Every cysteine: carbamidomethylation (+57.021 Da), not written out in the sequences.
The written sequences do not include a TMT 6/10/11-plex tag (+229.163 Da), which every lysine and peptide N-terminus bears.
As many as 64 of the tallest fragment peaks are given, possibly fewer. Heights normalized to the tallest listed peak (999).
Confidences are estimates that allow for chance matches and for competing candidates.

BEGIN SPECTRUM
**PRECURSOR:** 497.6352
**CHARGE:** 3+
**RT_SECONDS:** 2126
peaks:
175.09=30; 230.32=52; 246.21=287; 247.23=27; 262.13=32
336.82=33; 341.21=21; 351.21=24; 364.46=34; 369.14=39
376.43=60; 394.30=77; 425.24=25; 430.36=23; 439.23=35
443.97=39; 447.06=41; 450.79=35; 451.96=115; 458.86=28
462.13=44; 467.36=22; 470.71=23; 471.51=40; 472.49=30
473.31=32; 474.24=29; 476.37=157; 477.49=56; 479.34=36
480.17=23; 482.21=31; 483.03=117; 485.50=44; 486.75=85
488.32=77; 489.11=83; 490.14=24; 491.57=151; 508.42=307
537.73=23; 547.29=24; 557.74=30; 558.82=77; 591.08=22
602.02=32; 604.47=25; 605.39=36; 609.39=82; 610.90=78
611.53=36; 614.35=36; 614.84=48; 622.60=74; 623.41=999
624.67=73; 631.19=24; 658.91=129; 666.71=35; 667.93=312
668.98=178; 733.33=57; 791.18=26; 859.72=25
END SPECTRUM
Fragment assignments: 175.09 y1 +R, 246.21 y2 +A, 476.37 y4 +TE, 508.42 b5^2, 623.41 b7^2 +TE, 658.91 b8^2 +A, 491.57 prec-18^3, 477.49 y4+i
Leading candidate: KLSLDTEAR
ID confidence: confident
PTMs: only the fixed ones | Elemental formula: C59[13C]8H117N15[15N]2O20 | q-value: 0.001 | Neutral mass: 1489.884 Da

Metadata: Sampled organism(s): Mus musculus. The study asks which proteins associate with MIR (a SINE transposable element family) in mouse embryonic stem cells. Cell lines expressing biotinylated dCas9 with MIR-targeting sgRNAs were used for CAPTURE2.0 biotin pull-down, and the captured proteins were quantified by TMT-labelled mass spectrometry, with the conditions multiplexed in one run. Conditions of this sample: strain: embryonic stem cells; material: cells; extract: CAPTURE2.0 biotin pull-down (biotinylated dCas9 with MIR-targeting sgRNAs). The proteins were cleaved with trypsin. Acquisition details: instrument Orbitrap Eclipse, fragmentation CID. Fragment m/z values are accurate only to about 0.5.